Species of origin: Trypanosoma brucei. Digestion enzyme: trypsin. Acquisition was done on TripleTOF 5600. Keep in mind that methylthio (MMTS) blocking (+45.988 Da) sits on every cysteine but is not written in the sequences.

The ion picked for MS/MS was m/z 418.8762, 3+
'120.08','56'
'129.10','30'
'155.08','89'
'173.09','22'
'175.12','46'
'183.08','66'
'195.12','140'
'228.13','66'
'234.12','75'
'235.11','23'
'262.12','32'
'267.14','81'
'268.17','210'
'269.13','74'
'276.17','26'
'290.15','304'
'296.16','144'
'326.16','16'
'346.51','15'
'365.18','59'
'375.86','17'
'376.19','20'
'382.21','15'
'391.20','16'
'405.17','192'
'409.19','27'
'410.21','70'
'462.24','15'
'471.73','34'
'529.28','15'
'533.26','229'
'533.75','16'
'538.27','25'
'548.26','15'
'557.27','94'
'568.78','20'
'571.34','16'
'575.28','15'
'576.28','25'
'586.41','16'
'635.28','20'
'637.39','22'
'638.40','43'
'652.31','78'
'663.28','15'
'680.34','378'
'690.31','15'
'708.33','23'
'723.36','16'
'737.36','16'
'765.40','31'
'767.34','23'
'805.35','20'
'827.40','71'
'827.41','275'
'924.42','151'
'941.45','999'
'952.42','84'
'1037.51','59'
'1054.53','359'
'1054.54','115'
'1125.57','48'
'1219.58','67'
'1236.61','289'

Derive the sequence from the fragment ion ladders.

Precursor m/z = 418.8762, charge = 3+, neutral mass = 1253.607 Da.

In the y series, reading runs from the C-terminus and begins at water plus a proton (19.018):
y1 175.12: +156.10 = R
y2 290.15: +115.03 = D
y3 405.17: +115.02 = D
y4 533.26: +128.09 = K
y5 680.34: +147.08 = F
y6 827.40: +147.06 = F
y7 941.45: +114.05 = N
y8 1054.53: +113.08 = L/I
y9 1125.57: +71.04 = A
Beyond the last y ion, up to the whole peptide (MH+): 129.04 = E

Peptide: EAINFFKDDR | calculated mass: 1253.604 Da. These steps cannot tell L from I.

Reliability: confident
Annotation:
120.08 imm F
173.09 a2
175.12 y1
183.08 b2-18
228.13 internal IN
234.12 internal NF-28
262.12 internal NF
276.17 internal FK
290.15 y2
296.16 b3-18
375.86 y9(3+)
391.20 internal FKD
405.17 y3
409.19 internal NFF
410.21 b4-18
533.26 y4
538.27 internal FFKD
557.27 b5-18
575.28 b5
680.34 y5
827.40 y6
924.42 y7-17
941.45 y7
1037.51 y8-17
1054.53 y8
1125.57 y9